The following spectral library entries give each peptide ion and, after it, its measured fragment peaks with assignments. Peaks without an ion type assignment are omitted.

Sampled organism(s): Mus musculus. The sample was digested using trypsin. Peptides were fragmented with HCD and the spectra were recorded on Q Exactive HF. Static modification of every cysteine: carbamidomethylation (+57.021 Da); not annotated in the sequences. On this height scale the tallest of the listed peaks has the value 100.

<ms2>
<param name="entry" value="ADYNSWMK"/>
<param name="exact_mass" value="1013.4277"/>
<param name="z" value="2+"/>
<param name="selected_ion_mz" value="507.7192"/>
<Mz>129.102 130.086 136.075 147.112 159.076 159.091 187.070 202.081 246.122 251.101 274.117 278.112 278.151 279.096 347.133 365.144 370.150 388.160 464.231 480.169 551.263 648.284 665.305 828.367 943.389</Mz>
<I>19 15 100 26 34 18 23 3 3 14 11 11 23 3 4 7 3 8 12 4 20 8 29 28 13</I>
<label>"y1-18" "y1-17" "immonium Y" "y1" "a2" "immonium W" "b2" "int. NS" "int. SW-28" "int. DY-28" "int. SW" "int. YN" "y2" "int. DY" "int. YNS-18" "int. YNS" "int. NSW-18" "int. NSW" "y3" "int. DYNS" "y4" "y5-17" "y5" "y6" "y7"</label>
</ms2>
Estimated confidence: secure, 99%

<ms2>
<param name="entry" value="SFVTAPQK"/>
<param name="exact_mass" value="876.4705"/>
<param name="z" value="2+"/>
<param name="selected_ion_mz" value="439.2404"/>
<Mz>120.080 129.102 130.086 147.112 173.091 173.128 201.122 207.112 226.117 235.106 258.143 372.222 443.259 544.307 643.375</Mz>
<I>41 45 23 38 12 7 11 100 20 25 21 54 12 17 22</I>
<label>"immonium F" "y1-18" "y1-17" "y1" "int. TA" "int. VT-28" "int. VT" "a2" "int. PQ" "b2" "y2-17" "y3" "y4" "y5" "y6"</label>
</ms2>
Estimated confidence: secure, 99%